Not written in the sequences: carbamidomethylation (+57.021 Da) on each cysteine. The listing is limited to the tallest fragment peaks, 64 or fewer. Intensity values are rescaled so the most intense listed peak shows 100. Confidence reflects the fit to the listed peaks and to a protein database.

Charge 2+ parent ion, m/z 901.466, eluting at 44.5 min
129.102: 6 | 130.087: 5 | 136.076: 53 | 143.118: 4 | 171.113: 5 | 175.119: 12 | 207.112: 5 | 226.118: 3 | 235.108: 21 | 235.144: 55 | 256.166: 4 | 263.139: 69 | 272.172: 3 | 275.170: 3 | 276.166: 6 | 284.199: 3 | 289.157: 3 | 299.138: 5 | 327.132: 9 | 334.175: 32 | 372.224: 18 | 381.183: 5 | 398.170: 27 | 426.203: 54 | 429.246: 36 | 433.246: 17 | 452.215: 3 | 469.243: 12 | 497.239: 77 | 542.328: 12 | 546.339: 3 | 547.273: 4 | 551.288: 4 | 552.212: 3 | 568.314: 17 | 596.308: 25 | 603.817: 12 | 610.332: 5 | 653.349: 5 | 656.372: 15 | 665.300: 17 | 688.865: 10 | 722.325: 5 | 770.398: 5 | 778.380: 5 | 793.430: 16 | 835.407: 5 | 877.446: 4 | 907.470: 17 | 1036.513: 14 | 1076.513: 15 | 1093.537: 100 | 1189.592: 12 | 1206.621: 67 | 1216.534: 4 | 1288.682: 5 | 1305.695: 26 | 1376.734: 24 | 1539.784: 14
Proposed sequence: VYYAVIGENHNLGPQK (confidence 0.99)
Molecular formula: C82H124N22O24
Intensity explained: 89%
Bond coverage: 13 of 15
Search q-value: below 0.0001
Protein match: FHA domain protein (MXAN_2001, Q1DAT7)
Location: 178-193
Ions assigned:
275.17 → y2
372.22 → y3
429.25 → y4
542.33 → y5
656.37 → y6
793.43 → y7
907.47 → y8
1036.51 → y9
1093.54 → y10
547.27 → y10^2
1206.62 → y11
603.82 → y11^2
1305.70 → y12
653.35 → y12^2
1376.73 → y13
688.87 → y13^2
1539.78 → y14
770.40 → y14^2
263.14 → b2
426.20 → b3
497.24 → b4
596.31 → b5
129.10 → y1-18
130.09 → y1-17
1076.51 → y10-17
1189.59 → y11-17
877.45 → b8-18
235.14 → a2
469.24 → a4
568.31 → a5
143.12 → int(AV-28)
171.11 → int(AV)
207.11 → int(YA-28)
226.12 → int(PQ)
235.11 → int(YA)
284.20 → int(AVI)
299.14 → int(YY-28)
327.13 → int(YY)
334.18 → int(YAV)
398.17 → int(YYA)
136.08 → imm(Y)

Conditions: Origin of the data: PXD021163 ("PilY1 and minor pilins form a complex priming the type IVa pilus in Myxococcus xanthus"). Source organism: Myxococcus xanthus DK 1622. The study asks how PilY1 and four minor pilins contribute to type IVa pilus extension in Myxococcus xanthus. Label-free proteomics was used on whole-cell extracts of cells grown on CTT agar and on pull-downs of tagged PilY1.3 or PilW3 against tagged GFP controls, to find interaction partners within the pilus machine. The sample: strain: DK1622 derivative. Proteins were digested with trypsin. Acquired on Q Exactive.